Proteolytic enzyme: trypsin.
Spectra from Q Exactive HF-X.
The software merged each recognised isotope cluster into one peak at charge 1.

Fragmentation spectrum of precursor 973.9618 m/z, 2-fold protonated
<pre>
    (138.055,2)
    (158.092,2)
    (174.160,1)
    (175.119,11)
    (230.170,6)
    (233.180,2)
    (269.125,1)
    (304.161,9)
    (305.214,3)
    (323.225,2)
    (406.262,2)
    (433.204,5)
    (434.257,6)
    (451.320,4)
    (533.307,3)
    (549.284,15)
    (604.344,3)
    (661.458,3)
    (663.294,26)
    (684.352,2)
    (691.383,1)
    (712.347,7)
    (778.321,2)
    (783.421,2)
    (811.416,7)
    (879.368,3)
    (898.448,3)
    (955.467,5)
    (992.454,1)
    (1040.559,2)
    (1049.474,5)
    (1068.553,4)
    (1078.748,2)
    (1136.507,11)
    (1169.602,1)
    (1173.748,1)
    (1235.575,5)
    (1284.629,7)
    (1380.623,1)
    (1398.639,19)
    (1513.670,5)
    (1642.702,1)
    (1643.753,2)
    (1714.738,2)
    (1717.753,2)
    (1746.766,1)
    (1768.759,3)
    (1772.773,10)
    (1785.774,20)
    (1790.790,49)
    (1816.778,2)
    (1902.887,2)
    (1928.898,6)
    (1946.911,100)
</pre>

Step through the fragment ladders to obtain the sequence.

The precursor ion (m/z 973.9618, charge 2+) has a neutral mass of 1945.909 Da.

Stepping through the y ions from the C-terminus, beginning from water plus a proton (19.018):
y1 175.119: +156.101 = R
y2 304.161: +129.042 = E
y3 433.204: +129.043 = E
y5 663.294: +230.090 = possibly E + T, or M + V
y6 778.321: +115.027 = D
y7 879.368: +101.047 = T
y8 992.454: +113.086 = L/I
y9 1049.474: +57.020 = G
y10 1136.507: +87.033 = S
y11 1235.575: +99.068 = V
y12 1398.639: +163.064 = Y
y13 1513.670: +115.031 = a mass that would fit D
MH+ - last y ion: 433.25 = E with the terminal +304.21

With a proton (1.007) as the starting point, the b ladder from the N-terminus reads:
b1 434.257: +433.250 = E with the terminal +304.21
b2 549.284: +115.027 = a mass that would fit D
b3 712.347: +163.063 = Y
b4 811.416: +99.069 = V
b5 898.448: +87.032 = S
b6 955.467: +57.019 = G
b7 1068.553: +113.086 = L/I
b8 1169.602: +101.049 = T
b9 1284.629: +115.027 = D
b(n) 1643.753: +359.124 = a gap, not read here
Remaining mass between the last b ion and MH+ - H2O: 285.15 = possibly E + R, or V + W

That gives [TMTpro]-E{115.027}YVSGLTD{230.090}EER; these steps do not settle the rest. L is written for L/I.

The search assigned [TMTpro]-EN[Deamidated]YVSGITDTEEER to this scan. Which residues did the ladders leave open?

115.027 = N[Deamidated] (calculated 115.027)
230.090 = TE (calculated 230.090)
Peptide mass: 1945.908 Da (calculated).

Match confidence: 99%
Labelled peaks:
  158.092 y1-NH3
  175.119 y1
  304.161 y2
  305.214 whole tag
  406.262 a1
  433.204 y3
  434.257 b1
  549.284 b2
  663.294 y5
  684.352 a3
  712.347 b3
  778.321 y6
  783.421 a4
  811.416 b4
  879.368 y7
  898.448 b5
  955.467 b6
  992.454 y8
  1040.559 a7
  1049.474 y9
  1068.553 b7
  1136.507 y10
  1169.602 b8
  1235.575 y11
  1284.629 b9
  1380.623 y12-H2O
  1398.639 y12
  1513.670 y13
  1643.753 b12
  1946.911 p